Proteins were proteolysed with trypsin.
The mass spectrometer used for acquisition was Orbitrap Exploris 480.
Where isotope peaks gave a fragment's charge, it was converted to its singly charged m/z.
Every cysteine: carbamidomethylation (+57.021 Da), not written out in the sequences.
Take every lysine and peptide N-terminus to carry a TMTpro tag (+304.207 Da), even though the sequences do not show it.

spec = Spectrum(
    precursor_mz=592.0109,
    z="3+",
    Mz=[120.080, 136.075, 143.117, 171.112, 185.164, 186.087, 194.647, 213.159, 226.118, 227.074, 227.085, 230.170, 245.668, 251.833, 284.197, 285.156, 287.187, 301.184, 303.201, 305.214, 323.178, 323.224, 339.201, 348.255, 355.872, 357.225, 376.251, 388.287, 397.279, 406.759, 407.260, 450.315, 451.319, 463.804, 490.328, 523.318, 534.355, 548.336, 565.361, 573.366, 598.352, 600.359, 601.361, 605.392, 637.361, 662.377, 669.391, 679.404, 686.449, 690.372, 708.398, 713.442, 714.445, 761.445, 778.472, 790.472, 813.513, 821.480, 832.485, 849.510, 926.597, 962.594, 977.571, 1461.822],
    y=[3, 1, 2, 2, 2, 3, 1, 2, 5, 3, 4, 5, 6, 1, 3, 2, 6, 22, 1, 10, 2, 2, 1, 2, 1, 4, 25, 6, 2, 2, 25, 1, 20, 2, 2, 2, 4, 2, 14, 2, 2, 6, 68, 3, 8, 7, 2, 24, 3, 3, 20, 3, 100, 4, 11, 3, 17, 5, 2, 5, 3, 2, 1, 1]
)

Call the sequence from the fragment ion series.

Precursor (3+) at m/z 592.0109: neutral mass 1773.011 Da.

y ladder, read from the C-terminal end, beginning with water plus a proton (19.018):
y1 451.319: +432.301 = K(+304.21)
y2 598.352: +147.033 = M(+15.99)
y3 669.391: +71.039 = A
MH+ minus the last y ion: 1104.63 = a stretch that the mass alone does not identify

b series, reading in from the N-terminus, initial value a proton (1.007):
b1 376.251: +375.244 = A with the terminal +304.21
b2 523.318: +147.067 = F
b3 637.361: +114.043 = N
b4 708.398: +71.037 = A
b5 821.480: +113.082 = L/I
b? 977.571: +156.091 = tentatively R, or G + V, order unknown

Given the precursor mass, the b ion at 977.571 and the y ion at 669.391 break bonds that are 128.06 apart: Q

What the steps support is AFNAL[156.091]QAM(+15.99)K; they leave the rest open. L = Leu or Ile.

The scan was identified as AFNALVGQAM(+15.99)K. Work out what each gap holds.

156.091: VG, 156.090 by calculation
Whole peptide: calculated 1773.010 Da, measured 1773.011.

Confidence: 99%
Fragment annotation: [(451.319, "y1"), (598.352, "y2"), (669.391, "y3"), (376.251, "b1"), (523.318, "b2"), (637.361, "b3"), (708.398, "b4"), (821.480, "b5"), (977.571, "b7"), (534.355, "y2-CH4SO"), (605.392, "y3-CH4SO"), (790.472, "y5-CH4SO"), (348.255, "a1"), (120.080, "imm F"), (305.214, "tag ion")]